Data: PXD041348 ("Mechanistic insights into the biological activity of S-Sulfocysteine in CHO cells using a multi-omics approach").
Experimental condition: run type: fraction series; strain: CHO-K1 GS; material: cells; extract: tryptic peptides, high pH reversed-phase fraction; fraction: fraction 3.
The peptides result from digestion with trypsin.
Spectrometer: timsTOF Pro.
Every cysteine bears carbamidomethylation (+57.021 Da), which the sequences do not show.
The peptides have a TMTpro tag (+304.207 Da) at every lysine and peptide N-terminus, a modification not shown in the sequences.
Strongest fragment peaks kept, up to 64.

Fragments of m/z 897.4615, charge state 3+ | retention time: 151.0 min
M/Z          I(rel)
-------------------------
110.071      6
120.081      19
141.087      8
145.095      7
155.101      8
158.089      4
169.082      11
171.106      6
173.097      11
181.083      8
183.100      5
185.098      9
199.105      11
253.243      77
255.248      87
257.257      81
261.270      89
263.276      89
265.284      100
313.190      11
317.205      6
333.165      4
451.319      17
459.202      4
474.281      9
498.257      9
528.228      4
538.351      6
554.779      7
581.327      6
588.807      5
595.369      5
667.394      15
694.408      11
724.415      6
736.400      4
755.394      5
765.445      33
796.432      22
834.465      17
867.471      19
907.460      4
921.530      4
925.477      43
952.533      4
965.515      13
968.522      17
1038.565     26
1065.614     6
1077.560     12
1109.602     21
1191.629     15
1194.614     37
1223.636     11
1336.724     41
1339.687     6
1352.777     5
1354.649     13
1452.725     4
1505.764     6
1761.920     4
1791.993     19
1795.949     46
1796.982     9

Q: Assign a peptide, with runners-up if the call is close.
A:
1. FELACLANLCPETAEESK (99%)

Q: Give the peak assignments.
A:
imm(F) 120.081
y1 451.319
internal CLAN 459.202
internal PETAE 528.228
y2 538.351
b2 581.327
y8-H2O++ 588.807
y3 667.394
b3 694.408
b4 765.445
y4 796.432
y5 867.471
b5-H2O 907.460
b5 925.477
y6 968.522
b6 1038.565
b7 1109.602
y8 1194.614
b8 1223.636
b9 1336.724
y9 1354.649